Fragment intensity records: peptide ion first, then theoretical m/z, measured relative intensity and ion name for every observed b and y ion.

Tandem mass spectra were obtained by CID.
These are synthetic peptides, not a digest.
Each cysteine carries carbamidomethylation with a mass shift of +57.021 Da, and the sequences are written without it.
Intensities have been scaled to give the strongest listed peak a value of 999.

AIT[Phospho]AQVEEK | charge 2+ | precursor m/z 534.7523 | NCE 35
884.376 = 999 <y7>
632.325 = 350 <y5>
703.362 = 340 <y6>
504.266 = 330 <y4>
405.198 = 210 <y3>
185.128 = 190 <b2>
366.142 = 190 <b3>
276.155 = 140 <y2>
565.238 = 120 <b5>
437.180 = 70 <b4>
664.307 = 70 <b6>
793.349 = 70 <b7>
499.234 = 60 <y8(2+)>
922.392 = 40 <b8>
442.692 = 30 <y7(2+)>

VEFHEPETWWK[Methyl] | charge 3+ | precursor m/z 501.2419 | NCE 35
637.304 = 999 <y9(2+)>
701.825 = 310 <y10(2+)>
495.240 = 190 <y7(2+)>
634.335 = 140 <y4>
430.719 = 130 <y6(2+)>
229.118 = 120 <b2>
434.695 = 70 <b7(2+)>
533.287 = 70 <y3>
485.219 = 60 <b8(2+)>
642.288 = 60 <b5>
317.671 = 50 <y4(2+)>
860.430 = 50 <y6>
347.208 = 40 <y2>
321.648 = 30 <b5(2+)>
563.769 = 30 <y8(2+)>
989.473 = 30 <y7>
370.174 = 20 <b6(2+)>
513.246 = 20 <b4>
868.384 = 20 <b7>
267.147 = 10 <y3(2+)>

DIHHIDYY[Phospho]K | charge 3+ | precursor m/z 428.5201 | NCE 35
528.221 = 999 <y7(2+)>
390.142 = 460 <y2>
459.691 = 180 <y6(2+)>
503.236 = 180 <b4>
366.177 = 150 <b3>
553.206 = 150 <y3>
668.233 = 150 <y4>
391.162 = 90 <y5(2+)>
229.118 = 80 <b2>
781.317 = 60 <y5>
308.664 = 40 <b5(2+)>
183.592 = 30 <b3(2+)>
252.122 = 20 <b4(2+)>
569.224 = 20 <b8(2+)>
334.620 = 10 <y4(2+)>
616.320 = 10 <b5>
918.376 = 10 <y6>

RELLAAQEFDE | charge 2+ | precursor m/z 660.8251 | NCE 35
587.299 = 999 <b10(2+)>
583.356 = 929 <b5>
782.452 = 849 <b7>
1058.563 = 719 <b9>
911.495 = 689 <b8>
738.294 = 579 <y6>
512.319 = 569 <b4>
654.393 = 450 <b6>
539.198 = 430 <y4>
263.087 = 410 <y2>
809.331 = 390 <y7>
529.785 = 280 <b9(2+)>
410.156 = 240 <y3>
456.251 = 200 <b8(2+)>
1173.590 = 190 <b10>
399.235 = 140 <b3>
922.415 = 120 <y8>
391.730 = 90 <b7(2+)>
286.151 = 50 <b2>
1035.499 = 40 <y9>
667.257 = 30 <y5>
327.700 = 20 <b6(2+)>

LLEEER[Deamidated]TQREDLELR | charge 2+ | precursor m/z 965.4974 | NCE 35
530.330 = 999 <y4>
1400.665 = 400 <b11>
288.203 = 300 <y2>
1159.607 = 250 <y9>
723.371 = 210 <y11(2+)>
1642.792 = 200 <b13>
645.357 = 180 <y5>
658.849 = 130 <y10(2+)>
787.892 = 120 <y12(2+)>
580.307 = 110 <y9(2+)>
774.399 = 60 <y6>
930.500 = 60 <y7>
614.303 = 50 <b5>
771.388 = 50 <b6>
1285.638 = 50 <b10>
417.246 = 30 <y3>
757.378 = 30 <b12(2+)>
872.436 = 30 <b7>
1156.596 = 30 <b9>
500.751 = 20 <b8(2+)>
643.323 = 20 <b10(2+)>
1058.559 = 20 <y8>
1513.749 = 20 <b12>
700.836 = 10 <b11(2+)>
852.413 = 10 <y13(2+)>
1755.876 = 10 <b14>

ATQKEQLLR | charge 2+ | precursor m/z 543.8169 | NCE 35
658.388 = 999 <y5>
786.483 = 642 <y6>
508.298 = 511 <y8(2+)>
529.346 = 464 <y4>
457.775 = 285 <y7(2+)>
175.119 = 202 <y1>
401.287 = 178 <y3>
393.745 = 166 <y6(2+)>
912.515 = 166 <b8>
288.203 = 143 <y2>
914.542 = 143 <y7>
558.288 = 107 <b5>
429.246 = 95 <b4>
301.151 = 59 <b3>
456.761 = 59 <b8(2+)>
686.347 = 59 <b6>
799.431 = 59 <b7>
173.092 = 48 <b2>
265.176 = 24 <y4(2+)>
400.219 = 12 <b7(2+)>